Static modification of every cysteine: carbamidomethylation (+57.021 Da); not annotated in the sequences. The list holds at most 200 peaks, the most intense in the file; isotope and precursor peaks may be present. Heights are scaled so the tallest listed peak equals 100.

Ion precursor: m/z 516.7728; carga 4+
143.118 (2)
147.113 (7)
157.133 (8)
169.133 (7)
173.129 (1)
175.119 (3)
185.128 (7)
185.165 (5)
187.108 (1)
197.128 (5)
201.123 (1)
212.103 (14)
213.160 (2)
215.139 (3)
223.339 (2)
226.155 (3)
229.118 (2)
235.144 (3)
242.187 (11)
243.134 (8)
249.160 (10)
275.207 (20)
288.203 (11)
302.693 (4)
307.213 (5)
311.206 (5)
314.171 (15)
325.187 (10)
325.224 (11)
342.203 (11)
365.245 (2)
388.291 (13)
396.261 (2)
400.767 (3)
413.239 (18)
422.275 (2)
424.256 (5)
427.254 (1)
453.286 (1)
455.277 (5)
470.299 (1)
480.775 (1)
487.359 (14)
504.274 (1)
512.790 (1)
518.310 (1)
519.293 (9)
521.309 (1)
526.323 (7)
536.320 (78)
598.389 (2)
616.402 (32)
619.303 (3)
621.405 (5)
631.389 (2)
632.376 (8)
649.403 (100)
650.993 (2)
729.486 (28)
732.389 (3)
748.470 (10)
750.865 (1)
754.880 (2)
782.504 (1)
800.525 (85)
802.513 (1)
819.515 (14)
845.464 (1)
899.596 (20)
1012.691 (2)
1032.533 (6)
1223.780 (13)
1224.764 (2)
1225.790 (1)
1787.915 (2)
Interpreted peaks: 175.119 = y1, 288.203 = y2, 455.277 = y7++, 512.790 = y8++, 1787.915 = y14, 650.993 = y15+++, 504.274 = y8-NH3++, 754.880 = y12-NH3++, 249.160 = a2, 1032.533 = precursor++
ID: IYYVQEMIDRPPRDIR
Confidence: probable, 90%
Molecular formula: C92H146N26O26S
Monoisotopic mass: 2063.0622 Da
Mass error: -0.1 ppm
Intensity explained: 6%
Bond coverage: 6 of 15
Protein match: Lysine biosynthesis enzyme (lysX2, A0A060HKA9)
Residues: 168-183
Organism: Nitrososphaera viennensis

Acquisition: The biological material was derived from Nitrososphaera viennensis EN76. Experimental condition: strain: EN76; material: cells; treatment: copper limitation (TETA chelator); time: 13 days; extract: TRIzol protein extract. The protease here was trypsin. Instrument used: Q Exactive Plus. Fragment peaks have been charge-reduced to 1+ wherever their charge could be determined.